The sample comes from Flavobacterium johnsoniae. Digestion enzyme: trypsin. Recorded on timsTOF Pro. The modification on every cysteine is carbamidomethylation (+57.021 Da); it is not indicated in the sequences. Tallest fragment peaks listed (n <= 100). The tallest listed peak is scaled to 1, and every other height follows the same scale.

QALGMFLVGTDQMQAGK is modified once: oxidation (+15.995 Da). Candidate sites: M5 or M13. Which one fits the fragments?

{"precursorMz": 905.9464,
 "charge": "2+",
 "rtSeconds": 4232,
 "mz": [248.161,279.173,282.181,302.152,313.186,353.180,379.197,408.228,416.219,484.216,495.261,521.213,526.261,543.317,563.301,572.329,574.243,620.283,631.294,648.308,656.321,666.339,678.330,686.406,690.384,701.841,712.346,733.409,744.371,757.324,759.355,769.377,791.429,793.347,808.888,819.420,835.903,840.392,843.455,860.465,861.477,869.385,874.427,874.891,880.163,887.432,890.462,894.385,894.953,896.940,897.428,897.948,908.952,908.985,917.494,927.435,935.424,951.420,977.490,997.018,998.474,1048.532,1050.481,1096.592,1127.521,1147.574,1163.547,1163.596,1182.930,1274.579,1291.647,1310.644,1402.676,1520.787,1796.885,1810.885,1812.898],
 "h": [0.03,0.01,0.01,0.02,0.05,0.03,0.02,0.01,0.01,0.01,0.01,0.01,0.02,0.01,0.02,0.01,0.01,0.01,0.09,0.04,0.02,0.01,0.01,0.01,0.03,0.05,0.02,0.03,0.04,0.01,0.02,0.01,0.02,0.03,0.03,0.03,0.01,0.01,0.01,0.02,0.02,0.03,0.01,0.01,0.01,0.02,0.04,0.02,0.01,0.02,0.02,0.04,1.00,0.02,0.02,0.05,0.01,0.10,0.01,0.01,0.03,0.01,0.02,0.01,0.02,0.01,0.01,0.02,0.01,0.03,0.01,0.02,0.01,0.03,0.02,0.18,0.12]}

Site = M13; peptide = QALGMFLVGTDQM(+15.99)QAGK. Supporting ion data: b_6 at 648.308, y_7 at 793.347 and y_9 at 951.420. Fit: M13, not M5.

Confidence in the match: 99%
Fragment assignments:
ion	m/z
internal LGM	302.152
b_3	313.186
b_4-NH3	353.180
b_5-NH3	484.216
b_6-NH3	631.294
b_6	648.308
y_6	678.330
y_13-H2O^2	712.346
b_7-NH3	744.371
y_7	793.347
b_8-NH3	843.455
b_8	860.465
y_8	894.385
precursor-H2O^2	896.940
precursor-NH3^2	897.428
b_9	917.494
y_9	951.420
y_10	1050.481
y_11	1163.596
y_12	1310.644
precursor	1810.885